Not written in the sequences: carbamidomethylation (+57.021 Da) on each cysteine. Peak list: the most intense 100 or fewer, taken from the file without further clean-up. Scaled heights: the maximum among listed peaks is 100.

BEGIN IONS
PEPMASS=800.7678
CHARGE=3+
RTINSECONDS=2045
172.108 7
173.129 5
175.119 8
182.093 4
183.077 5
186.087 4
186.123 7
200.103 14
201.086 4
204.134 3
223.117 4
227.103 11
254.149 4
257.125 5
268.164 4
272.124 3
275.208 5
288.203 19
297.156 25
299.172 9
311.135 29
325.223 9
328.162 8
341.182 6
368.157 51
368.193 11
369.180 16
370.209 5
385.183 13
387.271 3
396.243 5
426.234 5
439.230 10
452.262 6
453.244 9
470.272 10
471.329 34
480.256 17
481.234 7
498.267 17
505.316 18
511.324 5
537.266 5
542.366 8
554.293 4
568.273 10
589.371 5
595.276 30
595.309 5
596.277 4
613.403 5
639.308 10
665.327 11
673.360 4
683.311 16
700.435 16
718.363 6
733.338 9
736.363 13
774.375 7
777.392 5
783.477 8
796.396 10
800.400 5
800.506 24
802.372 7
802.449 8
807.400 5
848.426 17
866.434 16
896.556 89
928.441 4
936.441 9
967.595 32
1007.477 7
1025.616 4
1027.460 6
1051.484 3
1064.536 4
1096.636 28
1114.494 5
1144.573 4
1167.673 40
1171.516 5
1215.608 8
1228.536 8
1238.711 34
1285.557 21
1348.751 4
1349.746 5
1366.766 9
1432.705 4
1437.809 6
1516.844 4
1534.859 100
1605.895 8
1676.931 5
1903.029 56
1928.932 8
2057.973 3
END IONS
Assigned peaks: 275.208 y2 +KK; 471.329 y4 +PV; 542.366 y5 +A; 613.403 y6 +A; 700.435 y7 +S; 896.556 y9 +PV; 967.595 y10 +A; 1096.636 y11 +E; 1167.673 y12 +A; 1238.711 y13 +A; 1366.766 y14 +Q; 1437.809 y15 +A; 1534.859 y16 +P; 1605.895 y17 +A; 1676.931 y18 +A; 1903.029 y20 +PE; 200.103 b2 +QA; 328.162 b3 +Q; 385.183 b4 +G; 498.267 b5 +I; 866.434 b9; 1348.751 y14-H2O; 1349.746 y14-NH3; 1516.844 y16-H2O; 182.093 b2-H2O; 183.077 b2-NH3; 311.135 b3-NH3; 368.157 b4-NH3; 480.256 b5-H2O; 777.392 b8-H2O; 848.426 b9-H2O; 1144.573 b12-H2O; 1215.608 b13-H2O; 172.108 a2; 470.272 a5; 186.087 QG internal; 201.086 EA internal; 227.103 PE internal; 257.125 AQG internal; 268.164 GIP internal; 272.124 EAA internal; 297.156 PAQ internal; 299.172 QGI internal; 325.223 PVK internal; 368.193 APAQ internal; 369.180 PEAA internal; 370.209 AQGI internal; 426.234 PVSAA internal; 439.230 PAQAA internal; 537.266 PEAAPA internal; 568.273 PAQAAE internal
Sequence: QAQGIPEAAPAQAAEAPVSAAPVKK
Confidence in the match: secure
Modified residues: none
Elemental formula: C105H174N30O34
Calculated mass: 2399.2809 Da
Precursor error: +0.3 ppm
Bonds covered: 19 of 24
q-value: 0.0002
Protein match: Ribosomal protein L19 (PHYPA_020261, A9T000)
Location: 181-205
Order taken from the database: Q1-A2, P6-E7, P17-V18, P22-V23
Looks chimeric with: ISIGGGSCAISGGYGSR [z=2] - 175.119 y1; 596.277 y6; 683.311 y7; 796.396 y8; 1027.460 y10; 1114.494 y11; 1171.516 y12; 1228.536 y13; 1285.557 y14

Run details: The sample: organism: Physcomitrella patens. Peptides were generated by digestion with trypsin. The spectra were recorded on Q Exactive.